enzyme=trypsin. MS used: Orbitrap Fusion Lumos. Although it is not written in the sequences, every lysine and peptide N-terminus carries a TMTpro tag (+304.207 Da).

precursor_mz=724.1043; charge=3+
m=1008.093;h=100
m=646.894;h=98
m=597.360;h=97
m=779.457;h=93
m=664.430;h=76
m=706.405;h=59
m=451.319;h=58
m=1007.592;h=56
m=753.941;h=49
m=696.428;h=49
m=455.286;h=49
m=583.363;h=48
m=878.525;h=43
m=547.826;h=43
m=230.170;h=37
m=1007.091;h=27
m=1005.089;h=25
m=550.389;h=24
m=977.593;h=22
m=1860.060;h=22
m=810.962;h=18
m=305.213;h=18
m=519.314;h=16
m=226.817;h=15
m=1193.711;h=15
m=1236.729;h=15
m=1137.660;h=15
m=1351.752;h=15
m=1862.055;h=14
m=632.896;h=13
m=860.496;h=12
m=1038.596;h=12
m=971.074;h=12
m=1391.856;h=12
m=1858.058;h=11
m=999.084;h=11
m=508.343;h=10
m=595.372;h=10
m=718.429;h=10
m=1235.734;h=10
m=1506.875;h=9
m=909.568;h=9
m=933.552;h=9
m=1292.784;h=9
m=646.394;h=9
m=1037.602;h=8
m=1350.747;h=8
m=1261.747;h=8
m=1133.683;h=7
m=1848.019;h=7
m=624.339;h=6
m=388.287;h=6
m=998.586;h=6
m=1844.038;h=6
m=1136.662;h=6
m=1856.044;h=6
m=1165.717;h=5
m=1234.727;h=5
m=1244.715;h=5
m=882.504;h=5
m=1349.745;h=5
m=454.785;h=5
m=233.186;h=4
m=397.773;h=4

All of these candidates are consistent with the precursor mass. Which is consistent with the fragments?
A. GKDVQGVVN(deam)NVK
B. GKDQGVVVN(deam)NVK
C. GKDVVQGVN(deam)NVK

GKDQGVVVN(deam)NVK, labeled B. Counting the matched b and y ions gives 20 for A, 23 for B and 17 for C.

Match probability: 99%
Annotation:
305.21 → intact tag
397.77 → b2^2
451.32 → y1
455.29 → b3^2
519.31 → b4^2
547.83 → b5^2
550.39 → y2
597.36 → b6^2
646.89 → b7^2
664.43 → y3
696.43 → b8^2
718.43 → p-NH3^3
753.94 → b9^2
779.46 → y4
810.96 → b10^2
860.50 → b11^2
878.53 → y5
909.57 → b3
977.59 → y6
1133.68 → y8
1165.72 → a6
1193.71 → b6
1244.72 → y9-NH3
1261.75 → y9
1292.78 → b7
1391.86 → b8
1506.88 → b9